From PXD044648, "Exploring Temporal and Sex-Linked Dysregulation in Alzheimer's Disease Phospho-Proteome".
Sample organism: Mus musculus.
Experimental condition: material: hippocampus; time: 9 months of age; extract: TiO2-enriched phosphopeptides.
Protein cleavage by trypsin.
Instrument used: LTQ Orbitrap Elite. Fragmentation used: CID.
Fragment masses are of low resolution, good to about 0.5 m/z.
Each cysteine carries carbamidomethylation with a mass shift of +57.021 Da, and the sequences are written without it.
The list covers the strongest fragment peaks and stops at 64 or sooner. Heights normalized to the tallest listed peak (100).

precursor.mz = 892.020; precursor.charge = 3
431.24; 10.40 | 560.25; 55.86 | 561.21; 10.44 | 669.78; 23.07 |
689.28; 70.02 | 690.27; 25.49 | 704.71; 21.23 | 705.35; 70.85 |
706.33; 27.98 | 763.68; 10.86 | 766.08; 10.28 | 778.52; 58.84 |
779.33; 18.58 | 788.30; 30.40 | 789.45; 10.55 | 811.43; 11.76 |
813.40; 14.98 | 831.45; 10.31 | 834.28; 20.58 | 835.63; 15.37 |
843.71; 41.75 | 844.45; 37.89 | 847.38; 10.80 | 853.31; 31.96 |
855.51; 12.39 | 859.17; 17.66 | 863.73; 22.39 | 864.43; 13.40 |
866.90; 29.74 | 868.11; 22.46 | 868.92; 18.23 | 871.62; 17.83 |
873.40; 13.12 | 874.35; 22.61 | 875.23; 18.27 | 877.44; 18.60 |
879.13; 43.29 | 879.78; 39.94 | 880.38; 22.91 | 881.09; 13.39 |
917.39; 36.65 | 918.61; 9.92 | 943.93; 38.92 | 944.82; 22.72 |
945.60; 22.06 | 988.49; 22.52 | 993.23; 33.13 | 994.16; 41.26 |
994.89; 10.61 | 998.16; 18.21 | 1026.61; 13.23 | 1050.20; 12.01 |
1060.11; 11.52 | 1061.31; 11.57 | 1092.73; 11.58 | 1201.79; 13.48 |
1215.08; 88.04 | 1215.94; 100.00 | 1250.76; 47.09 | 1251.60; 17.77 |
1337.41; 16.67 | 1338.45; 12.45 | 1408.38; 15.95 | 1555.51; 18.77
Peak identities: 560.25 = y5 | 561.21 = y5 13C | 689.28 = y6 | 690.27 = y6 13C | 704.71 = b13++ | 778.52 = b14++ | 788.30 = y7 | 789.45 = y7 13C | 843.71 = b15++ | 879.13 = b16++ | 917.39 = y8 | 943.93 = b17++ | 988.49 = y9 | 993.23 = b18++ | 998.16 = b9 | 1201.79 = b23-H3PO4++ | 1215.08 = b22++ | 1250.76 = b23++ | 1337.41 = b12 | 1338.45 = b12 13C | 1408.38 = b13 | 1555.51 = b14
Likeliest peptide: PADS(ph)DSDDDPLEAFMAEVEDQAAR, 45%; PADSDS(ph)DDDPLEAFMAEVEDQAAR, 40%
Protein match: ATP-dependent RNA helicase DDX42 (Ddx42, Q810A7)
Protein positions: 106-129
Species: Mus musculus
Observed mass: 2673.038 Da